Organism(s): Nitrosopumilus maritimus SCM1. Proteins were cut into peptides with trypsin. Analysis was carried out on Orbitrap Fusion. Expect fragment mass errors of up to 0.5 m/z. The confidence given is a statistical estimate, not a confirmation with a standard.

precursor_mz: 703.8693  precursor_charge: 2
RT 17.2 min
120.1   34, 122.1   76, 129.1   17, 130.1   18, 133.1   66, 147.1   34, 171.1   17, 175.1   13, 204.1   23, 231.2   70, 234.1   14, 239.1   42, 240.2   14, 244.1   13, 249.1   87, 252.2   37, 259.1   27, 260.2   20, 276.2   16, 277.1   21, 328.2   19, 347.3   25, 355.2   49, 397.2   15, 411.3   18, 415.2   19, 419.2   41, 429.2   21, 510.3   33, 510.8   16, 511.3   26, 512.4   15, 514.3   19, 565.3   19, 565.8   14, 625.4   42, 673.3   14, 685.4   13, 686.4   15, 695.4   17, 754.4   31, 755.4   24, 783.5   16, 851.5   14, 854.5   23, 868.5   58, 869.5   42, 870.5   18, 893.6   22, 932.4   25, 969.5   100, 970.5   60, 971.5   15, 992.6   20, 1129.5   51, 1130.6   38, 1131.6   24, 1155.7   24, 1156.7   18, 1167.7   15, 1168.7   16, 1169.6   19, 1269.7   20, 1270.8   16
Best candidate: HNYVSITTSSLGK (probable, 90%)
PTMs: none; Precursor mass error: +2.8 ppm; Explained intensity: 19%; Protein: Riboflavin kinase (Nmar_1301, A9A2F8); Location: 22-34; Species: Nitrosopumilus maritimus; Observed mass: 1405.724 Da
Fragment annotation:
129.1,y(1)-18
130.1,y(1)-17
147.1,y(1)
204.1,y(2)
234.1,b(2)-18
252.2,b(2)
347.3,y(7)(2+)
397.2,b(3)-18
415.2,b(3)
514.3,b(4)
893.6,y(9)
992.6,y(10)
1155.7,y(11)
1156.7,y(11) M+1
1269.7,y(12)
1270.8,y(12) M+1